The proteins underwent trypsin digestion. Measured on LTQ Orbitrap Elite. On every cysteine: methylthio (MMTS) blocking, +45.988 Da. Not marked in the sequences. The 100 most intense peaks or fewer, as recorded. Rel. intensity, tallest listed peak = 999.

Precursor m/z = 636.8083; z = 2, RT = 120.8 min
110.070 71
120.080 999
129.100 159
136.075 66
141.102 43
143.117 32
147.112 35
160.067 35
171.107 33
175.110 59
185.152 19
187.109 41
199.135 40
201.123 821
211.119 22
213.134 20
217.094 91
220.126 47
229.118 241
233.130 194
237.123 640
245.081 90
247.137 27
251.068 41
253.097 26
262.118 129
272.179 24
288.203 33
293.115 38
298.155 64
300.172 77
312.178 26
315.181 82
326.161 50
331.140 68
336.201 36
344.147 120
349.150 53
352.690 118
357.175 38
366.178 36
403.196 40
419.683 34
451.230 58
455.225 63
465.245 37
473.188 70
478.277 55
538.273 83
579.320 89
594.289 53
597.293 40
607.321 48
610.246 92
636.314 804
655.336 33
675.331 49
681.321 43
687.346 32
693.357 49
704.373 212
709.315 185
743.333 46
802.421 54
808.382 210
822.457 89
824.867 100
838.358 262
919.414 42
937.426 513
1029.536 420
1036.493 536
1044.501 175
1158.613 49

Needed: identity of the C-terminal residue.
Alanine [A].

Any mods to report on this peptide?
None.

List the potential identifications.
  DLDEIDHVVFA (near certain)

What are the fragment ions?
237.123: y2+; 687.346: y6+; 465.245: y8++; 1044.501: y9+; 229.118: b2+; 344.147: b3+; 473.188: b4+; 838.358: b7+; 419.683: b7++; 937.426: b8+; 1036.493: b9+; 919.414: b8-H2O+; 201.123: a2+; 336.201: HVV internal; 366.178: IDH internal; 451.230: DHVV internal; 110.070: imm(H); 120.080: imm(F)

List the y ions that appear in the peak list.
y2, y6, y8 and y9.

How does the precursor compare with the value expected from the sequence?
The theoretical value, m/z 636.8090, yields a relative error of -1.0 ppm.

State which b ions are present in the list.
b2, b3, b4, b7, b8 and b9.

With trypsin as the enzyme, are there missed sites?
No missed cleavages.